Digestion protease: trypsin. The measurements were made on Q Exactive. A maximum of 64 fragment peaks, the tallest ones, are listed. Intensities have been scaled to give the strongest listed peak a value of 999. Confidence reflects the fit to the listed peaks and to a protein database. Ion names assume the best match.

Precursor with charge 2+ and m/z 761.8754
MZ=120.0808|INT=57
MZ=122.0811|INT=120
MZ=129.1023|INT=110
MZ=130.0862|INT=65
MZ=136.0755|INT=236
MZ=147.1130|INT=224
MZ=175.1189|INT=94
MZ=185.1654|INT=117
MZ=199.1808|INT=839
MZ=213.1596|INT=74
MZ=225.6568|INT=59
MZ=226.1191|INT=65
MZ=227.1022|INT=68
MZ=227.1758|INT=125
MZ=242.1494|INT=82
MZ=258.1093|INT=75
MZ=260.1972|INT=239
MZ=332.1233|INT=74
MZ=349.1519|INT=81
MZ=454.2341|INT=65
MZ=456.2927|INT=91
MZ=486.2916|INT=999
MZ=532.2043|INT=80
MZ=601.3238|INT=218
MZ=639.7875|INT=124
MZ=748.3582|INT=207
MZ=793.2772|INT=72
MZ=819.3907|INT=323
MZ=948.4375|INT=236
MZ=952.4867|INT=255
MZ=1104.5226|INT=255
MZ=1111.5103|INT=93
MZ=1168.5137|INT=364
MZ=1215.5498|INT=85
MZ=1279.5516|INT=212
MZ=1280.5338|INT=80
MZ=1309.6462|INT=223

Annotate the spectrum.
y1-H2O at 129.10 | y1-NH3 at 130.09 | Imm-Y at 136.08 | y1 at 147.11 | a2 at 199.18 | internal PE at 227.10 | b2 at 227.18 | internal IQ at 242.15 | y2 at 260.20 | internal QGY at 349.15 | y4 at 486.29 | y5 at 601.32 | y11-H2O++ at 639.79 | y6 at 748.36 | y7 at 819.39 | y8 at 948.44 | y10-CH4SO at 1104.52 | y9 at 1111.51 | y10 at 1168.51 | y11-NH3 at 1279.55

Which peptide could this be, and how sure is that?
LIQGYEAM(+15.99)DPELK
Chance of being right: 0.99

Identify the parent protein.
Uncharacterized protein (LOC101245036, A0A3Q7J964), residues 336 to 348.

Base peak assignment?
Ion: y4. m/z: 486.2916. Corresponds to the last 4 residues (PELK), charge 1+.

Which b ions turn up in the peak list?
b2.